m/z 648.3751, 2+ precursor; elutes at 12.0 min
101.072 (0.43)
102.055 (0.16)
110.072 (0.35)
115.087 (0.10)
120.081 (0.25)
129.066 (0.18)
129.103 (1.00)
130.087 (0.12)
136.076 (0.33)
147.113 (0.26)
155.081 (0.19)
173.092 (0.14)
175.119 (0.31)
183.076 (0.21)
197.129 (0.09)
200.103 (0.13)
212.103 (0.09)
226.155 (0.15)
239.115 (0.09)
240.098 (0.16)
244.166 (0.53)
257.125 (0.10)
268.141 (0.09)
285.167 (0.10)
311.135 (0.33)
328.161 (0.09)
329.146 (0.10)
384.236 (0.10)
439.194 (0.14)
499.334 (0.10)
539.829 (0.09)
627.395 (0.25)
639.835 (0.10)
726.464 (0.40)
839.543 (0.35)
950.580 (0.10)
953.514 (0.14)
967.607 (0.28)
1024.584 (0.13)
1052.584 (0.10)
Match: EAQQLVQRVPK - 0.99
PTMs: none
Chemical formula: C56H98N18O17
Calculated mass: 1294.7357 Da
Mass error: -0.1 ppm
Explained intensity: 72%
Protein match: Beta-adrenergic receptor kinase 1 (GRK2, P25098)
Position in protein: 653-663
Organism: Homo sapiens
Observed mass: 1294.736 Da
Residues the ladder does not order: E1-Q3
Explained peaks: [(101.072, "immonium Q"), (102.055, "a1"), (129.103, "y1-H2O"), (130.087, "y1-NH3"), (147.113, "y1"), (173.092, "a2"), (183.076, "b2-H2O"), (197.129, "int(VP)"), (200.103, "int(AQ)"), (226.155, "y2-H2O"), (244.166, "y2"), (257.125, "int(QQ)"), (285.167, "int(QR)"), (311.135, "b3-H2O"), (328.161, "int(AQQ)"), (329.146, "b3"), (384.236, "int(VQR)"), (439.194, "b4-H2O"), (499.334, "y4"), (627.395, "y5"), (726.464, "y6"), (839.543, "y7"), (950.580, "y8-NH3"), (953.514, "b8"), (967.607, "y8"), (1024.584, "a9"), (1052.584, "b9")]

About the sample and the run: Species: Homo sapiens. Sample conditions: material: peripheral blood mononuclear cells; treatment: inflammatory stimulation; extract: cytoplasmic protein fraction; method: Q Exactive, shotgun LC-MS/MS. Proteins were subjected to digestion with trypsin. Dissociation method: HCD.